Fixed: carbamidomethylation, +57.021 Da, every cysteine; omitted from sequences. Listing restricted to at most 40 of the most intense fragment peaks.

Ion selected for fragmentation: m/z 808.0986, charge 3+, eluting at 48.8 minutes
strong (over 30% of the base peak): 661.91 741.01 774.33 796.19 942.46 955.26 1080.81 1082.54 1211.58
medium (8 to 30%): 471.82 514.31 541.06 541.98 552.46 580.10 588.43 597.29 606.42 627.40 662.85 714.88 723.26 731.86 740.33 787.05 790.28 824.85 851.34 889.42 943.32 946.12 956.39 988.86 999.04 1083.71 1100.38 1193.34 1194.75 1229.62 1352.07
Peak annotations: {"y5+": 514.31, "y6+ +I": 627.40, "y7+ +F": 774.33, "y9+ +PA": 942.46, "y9++": 471.82, "y11+ +GT": 1100.38, "y12+ +E": 1229.62, "b8+": 851.34, "b10++ +QT": 541.06, "b11++ +L": 597.29, "b12++ +E": 661.91, "b14++ +GT": 741.01, "b16++ +PA": 824.85, "b18++ +FI": 955.26, "b21++ +HGG": 1080.81, "y12-H2O++": 606.42, "b11-H2O++": 588.43, "b14-H2O++": 731.86, "b17-H2O++": 889.42, "b18-H2O++": 946.12, "y9+ isotope": 943.32}
Peptide: DALKPNLVQTLEGTPAFIHGGPF
Assignment confidence: 90%
Mods: none
Chemical formula: C112H172N28O32
Monoisotopic mass: 2421.2692 Da
Precursor error: +1.9 ppm
Explained intensity: 60%
Observed mass: 2421.274 Da

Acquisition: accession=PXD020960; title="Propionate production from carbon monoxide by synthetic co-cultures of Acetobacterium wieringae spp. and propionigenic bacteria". Species in the dataset: Acetobacterium wieringae and Anaerotignum neopropionicum DSM 3847. Proteolysis: trypsin. Spectra from LTQ Orbitrap, fragmentation method CID. Expect fragment mass errors of up to 0.5 m/z.